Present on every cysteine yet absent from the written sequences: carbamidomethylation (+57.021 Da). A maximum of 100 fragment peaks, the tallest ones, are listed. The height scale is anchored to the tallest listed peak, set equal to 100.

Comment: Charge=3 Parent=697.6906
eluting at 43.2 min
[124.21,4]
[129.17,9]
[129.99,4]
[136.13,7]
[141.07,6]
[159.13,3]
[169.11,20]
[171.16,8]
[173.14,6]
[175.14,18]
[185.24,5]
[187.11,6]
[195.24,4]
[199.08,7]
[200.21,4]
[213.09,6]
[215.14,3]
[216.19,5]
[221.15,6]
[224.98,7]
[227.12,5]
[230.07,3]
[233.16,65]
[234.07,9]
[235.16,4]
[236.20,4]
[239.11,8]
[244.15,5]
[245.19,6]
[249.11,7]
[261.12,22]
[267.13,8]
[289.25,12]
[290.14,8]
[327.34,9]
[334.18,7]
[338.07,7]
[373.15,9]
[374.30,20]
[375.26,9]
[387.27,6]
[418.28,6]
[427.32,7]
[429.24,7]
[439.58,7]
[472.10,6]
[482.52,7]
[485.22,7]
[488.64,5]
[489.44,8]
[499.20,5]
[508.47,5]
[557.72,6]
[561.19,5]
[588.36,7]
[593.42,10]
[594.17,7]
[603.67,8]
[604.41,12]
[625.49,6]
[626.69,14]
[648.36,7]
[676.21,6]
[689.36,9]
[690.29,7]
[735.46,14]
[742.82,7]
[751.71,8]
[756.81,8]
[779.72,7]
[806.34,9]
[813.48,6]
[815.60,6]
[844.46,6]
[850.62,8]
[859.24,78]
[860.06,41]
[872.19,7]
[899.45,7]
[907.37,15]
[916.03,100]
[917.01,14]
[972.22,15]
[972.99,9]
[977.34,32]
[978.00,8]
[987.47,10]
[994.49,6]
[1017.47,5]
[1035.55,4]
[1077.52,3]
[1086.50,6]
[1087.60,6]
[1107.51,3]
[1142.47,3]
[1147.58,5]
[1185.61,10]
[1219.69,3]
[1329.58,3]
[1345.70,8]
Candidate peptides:
1. M(ox)LISQRPTLSEETVAENR as its M+1 isotope | 90%
2. (ac)-MSGGSVDLALLQKLM(ox)ADAGR | 5%
More than one peptide fits the precursor and some of the fragments.
Modifications: oxidation on M1; Molecular formula: C86H148N26O32S; Precursor neutral mass: 2090.050 Da (M+1 peak)
Assigned peaks, taking the likeliest candidate: 175.14 y(1) | 289.25 y(2) | 418.28 y(3) | 588.36 y(5) | 689.36 y(6) | 1147.58 y(10) | 1345.70 y(12) | 815.60 y(14)++ | 859.24 y(15)++ | 972.22 y(17)++ | 261.12 b(2) | 374.30 b(3) | 373.15 b(6)++ | 1017.47 y(9)-NH3 | 806.34 y(14)-H2O++ | 233.16 a(2) | 751.71 y(13)++ or b(13)++

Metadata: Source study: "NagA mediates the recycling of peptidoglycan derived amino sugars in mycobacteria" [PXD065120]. Biological source: Mycolicibacterium smegmatis. Sample details: material: whole cells; medium: Middlebrook 7H9; time: mid-exponential phase (OD600 0.8); genotype: wild type. Digest: trypsin. Instrument used: Orbitrap Fusion. The fragment scans are low resolution (about ±0.5 m/z).